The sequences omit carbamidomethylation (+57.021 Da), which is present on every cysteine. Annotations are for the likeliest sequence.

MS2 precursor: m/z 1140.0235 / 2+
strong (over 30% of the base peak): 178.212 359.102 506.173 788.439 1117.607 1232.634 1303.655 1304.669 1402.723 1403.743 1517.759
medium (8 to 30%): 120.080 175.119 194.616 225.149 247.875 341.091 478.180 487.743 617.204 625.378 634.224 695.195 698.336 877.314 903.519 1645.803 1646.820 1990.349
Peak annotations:
ion	m/z
y1	175.119
y5	625.378
y6	788.439
y9	1117.607
y10	1232.634
y11	1303.655
y12	1402.723
y13	1517.759
y14	1645.803
b3	359.102
b4	506.173
b5	634.224
b7	877.314
b3-H2O	341.091
b5-NH3	617.204
F immonium	120.080
y11 M+1	1304.669
y14 M+1	1646.820
Likeliest peptide: CTN(-17.03)FQQDVADSEIYSHLLR
Match confidence: more likely than not, 75%

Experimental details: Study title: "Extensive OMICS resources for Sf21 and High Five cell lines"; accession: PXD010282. Species in the dataset: Spodoptera frugiperda and Trichoplusia ni. The sample: strain: High Five; material: cells; extract: tryptic peptides, high pH reversed-phase prefractionated; method: MaxQuant Andromeda peak list, HCD FTMS. The digesting enzyme was trypsin. The software merged each recognised isotope cluster into one peak at charge 1.